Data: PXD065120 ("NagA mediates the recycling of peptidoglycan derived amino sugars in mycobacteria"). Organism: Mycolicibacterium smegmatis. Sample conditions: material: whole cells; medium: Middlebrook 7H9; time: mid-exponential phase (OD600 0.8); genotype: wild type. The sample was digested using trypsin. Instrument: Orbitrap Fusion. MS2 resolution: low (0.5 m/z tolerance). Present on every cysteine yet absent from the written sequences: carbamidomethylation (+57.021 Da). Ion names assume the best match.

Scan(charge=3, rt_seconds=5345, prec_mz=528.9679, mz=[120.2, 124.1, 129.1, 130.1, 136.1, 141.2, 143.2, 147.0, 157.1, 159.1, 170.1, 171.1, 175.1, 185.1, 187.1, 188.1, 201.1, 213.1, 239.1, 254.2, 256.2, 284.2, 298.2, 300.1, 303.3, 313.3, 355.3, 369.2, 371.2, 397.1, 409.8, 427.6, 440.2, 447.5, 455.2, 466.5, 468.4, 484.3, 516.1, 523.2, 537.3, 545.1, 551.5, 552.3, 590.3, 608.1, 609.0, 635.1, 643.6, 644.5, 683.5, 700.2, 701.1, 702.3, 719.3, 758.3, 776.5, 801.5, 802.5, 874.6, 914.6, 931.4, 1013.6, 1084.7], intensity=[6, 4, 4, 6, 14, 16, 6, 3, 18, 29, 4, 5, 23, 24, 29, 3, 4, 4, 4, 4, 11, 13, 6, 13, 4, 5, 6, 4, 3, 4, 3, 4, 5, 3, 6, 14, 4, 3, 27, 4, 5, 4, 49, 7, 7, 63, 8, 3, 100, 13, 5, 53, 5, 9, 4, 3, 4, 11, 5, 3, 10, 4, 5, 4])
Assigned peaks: y1 +R 175.1 | y4 +QMR 590.3 | y5 +E 719.3 | y7 +LV 931.4 | y7^2+ 466.5 | y8^2+ +V 516.1 | y9^2+ +A 551.5 | y10^2+ +L 608.1 | y11^2+ +A 643.6 | y12^2+ +L 700.2 | b2 +GE 187.1 | b3 +L 300.1 | b4 +A 371.2 | b5 +L 484.3 | y1-18 157.1 | y5-17 702.3 | y6-17 801.5 | y7-17 914.6 | b6-18 537.3 | a2 159.1 | y6-17 13C 802.5
Putative peptide: GELALAVLVEQMRR (0.99)
Modifications: none
Calculated monoisotopic mass: 1583.8817 Da
Cleavages seen: 9 of 13
From protein: Large ribosomal subunit assembly factor BipA (typA, I7G6X1)
Location: 388-401
Species: Mycolicibacterium smegmatis
Residues whose order the peaks leave open: G1-E2, L8-V9, Q11-R13